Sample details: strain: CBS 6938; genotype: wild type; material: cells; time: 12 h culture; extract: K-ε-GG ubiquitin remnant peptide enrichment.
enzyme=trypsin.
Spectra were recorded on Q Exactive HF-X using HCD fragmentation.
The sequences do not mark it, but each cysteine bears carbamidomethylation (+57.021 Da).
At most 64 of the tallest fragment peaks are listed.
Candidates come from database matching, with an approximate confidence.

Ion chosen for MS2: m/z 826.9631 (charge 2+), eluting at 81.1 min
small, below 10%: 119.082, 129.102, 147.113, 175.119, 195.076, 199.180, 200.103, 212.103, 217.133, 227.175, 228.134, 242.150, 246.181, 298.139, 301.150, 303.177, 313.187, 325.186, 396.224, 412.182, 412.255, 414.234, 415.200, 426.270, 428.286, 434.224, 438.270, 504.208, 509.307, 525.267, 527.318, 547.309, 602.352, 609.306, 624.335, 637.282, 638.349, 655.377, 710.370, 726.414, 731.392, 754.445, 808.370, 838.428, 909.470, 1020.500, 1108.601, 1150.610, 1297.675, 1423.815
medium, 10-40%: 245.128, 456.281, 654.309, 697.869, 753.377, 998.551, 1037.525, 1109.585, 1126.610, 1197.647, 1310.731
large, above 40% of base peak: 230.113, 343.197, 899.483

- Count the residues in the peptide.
  Number of residues: 15.

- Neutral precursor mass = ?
  By the relation M = (m/z − 1.00728) × 2, M is 1651.912 Da.

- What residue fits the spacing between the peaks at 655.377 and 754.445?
  For a gap of 99.068, the match is valine (V), with residue mass 99.068.

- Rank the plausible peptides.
  TQLLAQVPAENLEVK (99%)

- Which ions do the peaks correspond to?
  y1 (147.113) | y2 (246.181) | y5 (602.352) | y6 (731.392) | y8 (899.483) | y9 (998.551) | y10 (1126.610) | y11 (1197.647) | y12 (1310.731) | y13 (1423.815) | b2 (230.113) | b3 (343.197) | b4 (456.281) | b5 (527.318) | b6 (655.377) | b7 (754.445) | y1-H2O (129.102) | y10-H2O (1108.601) | y10-NH3 (1109.585) | b2-H2O (212.103) | b3-H2O (325.186) | b4-H2O (438.270) | b5-H2O (509.307) | b6-NH3 (638.349) | a4 (428.286) | internal LL-CO (199.180) | internal AQ (200.103) | internal LL (227.175) | internal QV (228.134) | internal QL (242.150) | internal PAE (298.139) | internal LAQ (313.187) | internal AQVP (396.224) | internal PAEN (412.182) | internal LAQV (412.255) | internal QLLA (426.270) | internal PAENL (525.267) | internal PAENLE (654.309)
Another precursor seems to contribute: DGSPFIQAQYLGETK, 2+, precursor 827.41. Ions: y4 (434.224) | b5 (504.208) | y5 (547.309) | y6 (710.370) | y7 (838.428) | y8 (909.470) | y9 (1037.525) | y10 (1150.610) | y11 (1297.675)